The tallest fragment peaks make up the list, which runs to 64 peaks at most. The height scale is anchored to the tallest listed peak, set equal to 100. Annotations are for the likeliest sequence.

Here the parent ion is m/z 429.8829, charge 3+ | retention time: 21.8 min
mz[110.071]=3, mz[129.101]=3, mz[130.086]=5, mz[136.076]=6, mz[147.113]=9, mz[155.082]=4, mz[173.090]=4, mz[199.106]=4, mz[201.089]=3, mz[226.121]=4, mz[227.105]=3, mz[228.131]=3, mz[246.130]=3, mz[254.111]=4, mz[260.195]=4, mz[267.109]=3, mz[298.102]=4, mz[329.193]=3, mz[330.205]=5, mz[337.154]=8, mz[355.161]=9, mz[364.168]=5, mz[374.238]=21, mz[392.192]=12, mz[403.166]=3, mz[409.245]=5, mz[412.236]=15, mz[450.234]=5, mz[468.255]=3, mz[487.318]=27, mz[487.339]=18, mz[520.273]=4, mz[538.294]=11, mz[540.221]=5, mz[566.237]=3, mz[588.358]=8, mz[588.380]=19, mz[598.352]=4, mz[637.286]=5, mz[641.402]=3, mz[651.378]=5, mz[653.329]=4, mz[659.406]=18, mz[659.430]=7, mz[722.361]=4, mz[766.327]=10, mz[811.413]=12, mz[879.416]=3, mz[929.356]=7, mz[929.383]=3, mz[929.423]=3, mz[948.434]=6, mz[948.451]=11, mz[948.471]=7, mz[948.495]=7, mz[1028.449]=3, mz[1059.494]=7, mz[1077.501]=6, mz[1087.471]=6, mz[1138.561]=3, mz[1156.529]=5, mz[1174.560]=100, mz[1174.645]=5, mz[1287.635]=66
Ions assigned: {"y1 +K": 147.113, "y3 +YV": 409.245, "y4 +E": 538.294, "y5 +I": 651.378, "y6 +C[+57.0215]": 811.413, "y7 +H": 948.451, "y8 +E": 1077.501, "y9 +P": 1174.560, "y9+++": 392.192, "b5": 637.286, "b7 +IE": 879.416, "y1-NH3": 130.086, "y4-H2O": 520.273, "y8-H2O": 1059.494, "y9-H2O": 1156.529, "int C[+57.0215]IE": 403.166, "int PEHC[+57.0215]IE": 766.327, "imm. H": 110.071, "imm. Y": 136.076}
Sequences that fit:
* LPEHC[+57.0215]IEYVK (confidence 99%)
Modifications: carbamidomethylation on C5 | Formula: C58H90N14O17S | Error: -4.7 ppm | Precursor neutral mass: 1286.627 Da | Order taken from the database: Y8-V9

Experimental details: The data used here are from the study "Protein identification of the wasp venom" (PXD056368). Conditions of this sample: organism: Vespa mandarinia; material: venom sac (female wasp); extract: acetone-precipitated protein, SDS-PAGE in-gel tryptic digest. Proteolysis was carried out with trypsin. These spectra were measured on TripleTOF 5600+.